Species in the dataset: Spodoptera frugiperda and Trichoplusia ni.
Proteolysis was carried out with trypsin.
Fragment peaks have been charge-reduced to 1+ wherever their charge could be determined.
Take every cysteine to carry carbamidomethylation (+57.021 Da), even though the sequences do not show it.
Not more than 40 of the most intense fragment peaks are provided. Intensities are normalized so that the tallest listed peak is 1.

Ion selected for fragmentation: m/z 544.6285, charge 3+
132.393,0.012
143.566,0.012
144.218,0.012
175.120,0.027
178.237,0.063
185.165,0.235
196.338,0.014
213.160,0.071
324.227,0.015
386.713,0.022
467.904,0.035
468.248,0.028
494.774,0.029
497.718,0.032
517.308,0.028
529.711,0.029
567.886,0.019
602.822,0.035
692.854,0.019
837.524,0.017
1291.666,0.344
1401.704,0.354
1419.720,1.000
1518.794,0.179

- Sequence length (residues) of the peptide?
  14 amino acid residues.

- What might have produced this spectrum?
  LVQSTDRDTVTQIR (confidence 0.99)

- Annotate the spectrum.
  [(1419.720, "y12"), (1401.704, "y12-H2O"), (1291.666, "y11"), (185.165, "a2"), (1518.794, "y13"), (213.160, "b2"), (602.822, "y10^2"), (517.308, "y4"), (175.120, "y1")]

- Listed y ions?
  y1, y4, y10, y11, y12 and y13.

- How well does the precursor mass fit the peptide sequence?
  The calculated m/z is 544.6286, so the error is -0.1 ppm.

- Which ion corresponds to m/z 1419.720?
  m/z 1419.720 is identified as y12, representing the last 12 residues (QSTDRDTVTQIR), charge 1+.

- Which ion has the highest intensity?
  The m/z 1419.720 peak is y12, meaning the last 12 residues (QSTDRDTVTQIR), charge 1+.